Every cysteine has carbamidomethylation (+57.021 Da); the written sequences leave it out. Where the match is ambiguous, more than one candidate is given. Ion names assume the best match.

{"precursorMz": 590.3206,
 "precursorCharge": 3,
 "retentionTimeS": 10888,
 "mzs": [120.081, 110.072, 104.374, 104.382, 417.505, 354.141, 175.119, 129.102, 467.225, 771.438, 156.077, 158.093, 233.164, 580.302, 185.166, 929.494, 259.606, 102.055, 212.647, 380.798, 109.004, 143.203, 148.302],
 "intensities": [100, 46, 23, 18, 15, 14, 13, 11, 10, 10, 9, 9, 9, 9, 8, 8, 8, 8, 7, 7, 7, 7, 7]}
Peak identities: 175.119 = y1, 929.494 = y9, 354.141 = b3, 467.225 = b4, 158.093 = y1-NH3, 110.072 = imm. H, 120.081 = imm. F
Candidate: TDHILFIASGAFHLAR - probable, 90%
PTMs: none
Calculated mass: 1767.9420 Da
Precursor error: -1.2 ppm
Matched intensity: 55%
Bond coverage: 4 of 15
Source protein: ATP-dependent protease ATPase subunit HslU (hslU, Q7WQZ4)
Position in protein: 300-315
Species: Bordetella bronchiseptica
Neutral mass: 1767.940 Da

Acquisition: The analysed material came from Bordetella bronchiseptica. Recorded for this sample: material: cells; medium: Stainer-Scholte medium. The peptides come from proteins digested with trypsin. MS instrument: Q Exactive.